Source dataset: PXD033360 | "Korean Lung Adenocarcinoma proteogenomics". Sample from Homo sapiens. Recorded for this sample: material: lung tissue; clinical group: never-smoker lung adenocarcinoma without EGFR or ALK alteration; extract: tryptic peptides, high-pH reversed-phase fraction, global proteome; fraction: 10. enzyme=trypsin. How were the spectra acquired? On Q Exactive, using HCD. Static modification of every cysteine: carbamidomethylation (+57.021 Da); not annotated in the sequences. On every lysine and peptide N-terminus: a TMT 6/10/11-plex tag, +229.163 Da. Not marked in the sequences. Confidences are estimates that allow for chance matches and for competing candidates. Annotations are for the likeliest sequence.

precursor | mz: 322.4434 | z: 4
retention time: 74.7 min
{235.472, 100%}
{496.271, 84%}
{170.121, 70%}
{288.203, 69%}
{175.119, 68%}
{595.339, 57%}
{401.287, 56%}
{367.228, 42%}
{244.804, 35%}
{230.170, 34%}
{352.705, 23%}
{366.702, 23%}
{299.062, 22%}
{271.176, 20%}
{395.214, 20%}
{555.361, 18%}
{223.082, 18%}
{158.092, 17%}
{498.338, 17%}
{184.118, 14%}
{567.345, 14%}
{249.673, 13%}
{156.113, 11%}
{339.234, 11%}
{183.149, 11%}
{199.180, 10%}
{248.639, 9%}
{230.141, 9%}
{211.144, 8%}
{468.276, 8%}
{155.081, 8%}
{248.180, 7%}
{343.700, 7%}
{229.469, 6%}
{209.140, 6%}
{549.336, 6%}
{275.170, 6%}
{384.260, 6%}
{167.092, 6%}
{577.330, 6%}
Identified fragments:
175.119,y1
288.203,y2
401.287,y3
498.338,y4
249.673,y4^2
555.361,y5
367.228,b1
184.118,b1^2
496.271,b2
248.639,b2^2
595.339,b3
366.702,b4^2
244.804,b4^3
395.214,b5^2
158.092,y1-17
271.176,y2-17
384.260,y3-17
577.330,b3-18
339.234,a1
468.276,a2
567.345,a3
155.081,int. GP
183.149,int. PL-28
211.144,int. PL
230.170,whole tag
Likeliest peptide: HQ[Deamidated]VHGPLLR [almost certain]
Modified residues: deamidation on Q2
Molecular formula: C55[13C]4H96N17[15N]O14
Error: -1.0 ppm
Matched intensity: 69%
Bond coverage: 8 of 8
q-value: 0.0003
Organism: Homo sapiens
Residues whose order the peaks leave open: none